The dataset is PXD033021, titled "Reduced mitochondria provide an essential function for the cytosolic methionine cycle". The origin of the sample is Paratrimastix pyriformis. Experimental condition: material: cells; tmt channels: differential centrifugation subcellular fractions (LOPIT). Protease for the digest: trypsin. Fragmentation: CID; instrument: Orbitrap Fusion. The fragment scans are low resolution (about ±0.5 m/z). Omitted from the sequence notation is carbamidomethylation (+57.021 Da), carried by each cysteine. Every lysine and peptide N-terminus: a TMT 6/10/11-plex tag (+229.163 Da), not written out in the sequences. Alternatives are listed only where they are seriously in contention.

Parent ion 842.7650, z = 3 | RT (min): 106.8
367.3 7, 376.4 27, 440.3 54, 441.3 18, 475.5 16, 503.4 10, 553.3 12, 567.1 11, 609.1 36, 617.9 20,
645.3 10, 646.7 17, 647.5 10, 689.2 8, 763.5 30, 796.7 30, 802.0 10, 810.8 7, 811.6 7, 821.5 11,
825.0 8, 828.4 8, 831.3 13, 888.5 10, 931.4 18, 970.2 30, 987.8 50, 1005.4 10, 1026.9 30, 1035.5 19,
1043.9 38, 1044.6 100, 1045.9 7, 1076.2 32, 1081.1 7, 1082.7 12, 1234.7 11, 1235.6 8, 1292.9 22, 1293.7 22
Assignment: NM[Oxidation]SGVEAACTQMIDQGLVK (highly likely)
Elemental formula: C99[13C]8H182N26[15N]2O35S3
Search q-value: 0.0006
Protein match: V-type proton ATPase subunit H (PAPYR_4911, A0ABQ8UIR4)
Protein's organism: Paratrimastix pyriformis
Measured neutral mass: 2525.273 Da
Ions assigned:
376.4,y1
475.5,y2
503.4,b8(2+)
567.1,y8(2+)
645.3,y4
763.5,b12(2+)
796.7,y12(2+)
810.8,b13-H2O(2+)
888.5,y6
970.2,b16(2+)
1005.4,b8
1026.9,b17(2+)
1076.2,b18(2+)